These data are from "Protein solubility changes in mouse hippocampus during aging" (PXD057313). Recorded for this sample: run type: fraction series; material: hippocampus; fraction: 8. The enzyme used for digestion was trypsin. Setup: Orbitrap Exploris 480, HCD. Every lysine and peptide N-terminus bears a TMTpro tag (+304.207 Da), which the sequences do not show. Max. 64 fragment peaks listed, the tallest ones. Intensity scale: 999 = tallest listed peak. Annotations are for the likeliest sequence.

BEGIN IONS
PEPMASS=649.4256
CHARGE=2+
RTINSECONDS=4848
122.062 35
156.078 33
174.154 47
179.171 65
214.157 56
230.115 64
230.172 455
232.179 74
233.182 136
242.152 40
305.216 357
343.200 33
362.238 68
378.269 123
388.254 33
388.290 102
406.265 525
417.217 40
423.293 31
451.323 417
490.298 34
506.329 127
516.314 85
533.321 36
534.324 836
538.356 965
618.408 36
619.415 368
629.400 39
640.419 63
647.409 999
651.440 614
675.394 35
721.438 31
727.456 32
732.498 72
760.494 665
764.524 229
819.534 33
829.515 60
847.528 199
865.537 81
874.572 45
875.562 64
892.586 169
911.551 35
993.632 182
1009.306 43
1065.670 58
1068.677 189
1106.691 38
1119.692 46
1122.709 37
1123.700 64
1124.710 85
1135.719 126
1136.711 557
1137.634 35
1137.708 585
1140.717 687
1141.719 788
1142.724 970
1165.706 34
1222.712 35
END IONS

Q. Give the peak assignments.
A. 451.323 -> y1 +K; 538.356 -> y2 +S; 651.440 -> y3 +L; 764.524 -> y4 +L; 362.238 -> b1 +G; 534.324 -> b3 +AT; 647.409 -> b4 +L; 760.494 -> b5 +L; 847.528 -> b6 +S; 516.314 -> b3-18; 629.400 -> b4-18; 829.515 -> b6-18; 506.329 -> a3; 619.415 -> a4; 732.498 -> a5; 819.534 -> a6; 640.419 -> prec-18^2; 305.216 -> whole tag

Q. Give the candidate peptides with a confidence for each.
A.
* GATLLSK, probability 95%